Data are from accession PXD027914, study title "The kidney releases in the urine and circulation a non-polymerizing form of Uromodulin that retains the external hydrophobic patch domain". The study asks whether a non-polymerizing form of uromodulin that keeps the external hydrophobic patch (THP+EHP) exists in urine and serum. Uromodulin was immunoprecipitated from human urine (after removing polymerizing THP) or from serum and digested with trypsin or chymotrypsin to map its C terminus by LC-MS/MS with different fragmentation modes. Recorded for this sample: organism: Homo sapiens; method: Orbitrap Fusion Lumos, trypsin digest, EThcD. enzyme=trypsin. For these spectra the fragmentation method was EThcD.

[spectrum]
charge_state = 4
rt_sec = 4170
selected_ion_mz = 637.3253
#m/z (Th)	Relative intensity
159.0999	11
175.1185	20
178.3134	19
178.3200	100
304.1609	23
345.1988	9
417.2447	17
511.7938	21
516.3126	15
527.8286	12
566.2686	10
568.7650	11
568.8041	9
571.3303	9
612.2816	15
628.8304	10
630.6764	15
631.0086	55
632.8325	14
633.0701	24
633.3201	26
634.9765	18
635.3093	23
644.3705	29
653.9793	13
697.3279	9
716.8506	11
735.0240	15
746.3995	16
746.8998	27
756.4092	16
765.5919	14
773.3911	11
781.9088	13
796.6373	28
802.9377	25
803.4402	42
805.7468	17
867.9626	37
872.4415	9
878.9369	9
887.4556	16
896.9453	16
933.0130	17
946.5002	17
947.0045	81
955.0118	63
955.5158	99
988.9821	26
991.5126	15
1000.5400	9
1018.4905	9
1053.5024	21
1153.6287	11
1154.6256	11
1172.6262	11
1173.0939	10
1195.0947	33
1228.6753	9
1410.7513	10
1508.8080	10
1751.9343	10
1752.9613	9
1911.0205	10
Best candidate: DQPHAKPNAC[Carbamidomethyl]SLLINDQGEIVAR
Probability correct: 99%
Modifications: carbamidomethylation on C10
Precursor error: +0.5 ppm
Matched intensity: 31%
Neutral mass: 2545.272 Da
Order not shown by the fragments: Q2-A5, K6-P7, N8-C10, I20-A22
Peaks accounted for:
| m/z | ion |
|---|---|
| 175.1185 | y1 |
| 644.3705 | y6 |
| 887.4556 | y8 |
| 159.0999 | z1 |
| 571.3303 | z5 |
| 756.4092 | z7 |
| 878.9369 | z16^2 |
| 991.5126 | z18^2 |
| 805.7468 | z22^3 |
| 716.8506 | b13^2 |
| 773.3911 | b14^2 |
| 634.9765 | b17^3 |
| 653.9793 | b18^3 |
| 566.2686 | c5 |
| 568.7650 | c10^2 |
| 612.2816 | c11^2 |
| 781.9088 | c14^2 |
| 988.9821 | c18^2 |
| 1053.5024 | c19^2 |
| 1195.0947 | c22^2 |
| 1410.7513 | y13-NH3 |
| 872.4415 | z8+H |
| 633.0701 | precursor-NH3^4 |
| 633.3201 | precursor-NH3^4+i |
| 635.3093 | b17^3+i |